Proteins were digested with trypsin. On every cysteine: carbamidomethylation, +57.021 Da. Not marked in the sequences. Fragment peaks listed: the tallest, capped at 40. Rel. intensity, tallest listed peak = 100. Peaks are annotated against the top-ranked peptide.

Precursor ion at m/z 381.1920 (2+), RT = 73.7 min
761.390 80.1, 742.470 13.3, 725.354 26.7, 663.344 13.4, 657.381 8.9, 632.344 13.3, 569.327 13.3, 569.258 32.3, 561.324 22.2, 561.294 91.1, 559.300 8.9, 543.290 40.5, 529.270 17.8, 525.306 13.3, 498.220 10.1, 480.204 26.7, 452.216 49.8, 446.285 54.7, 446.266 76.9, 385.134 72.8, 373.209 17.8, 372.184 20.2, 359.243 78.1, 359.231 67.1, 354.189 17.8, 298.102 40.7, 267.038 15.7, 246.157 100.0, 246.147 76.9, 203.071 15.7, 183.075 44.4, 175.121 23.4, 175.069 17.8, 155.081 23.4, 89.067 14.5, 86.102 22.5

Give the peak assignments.
y1 +R at 175.121, y2 +A at 246.157, y3 +L at 359.243, y4 +S at 446.266, y5 +D at 561.294, y6 +A at 632.344, y5-H2O at 543.290, b2-H2O at 183.075, b3-H2O at 298.102, b4-H2O at 385.134, b5-H2O at 498.220, b6-H2O at 569.258, precursor-H2O^2+ at 372.184

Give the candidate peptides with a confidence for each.
EADSLAR
Est. probability: 99%

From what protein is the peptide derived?
Aminopeptidase HP_1037 (HP_1037, O25681, Helicobacter pylori), residues 277 to 283.

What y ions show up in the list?
y1, y2, y3, y4, y5 and y6.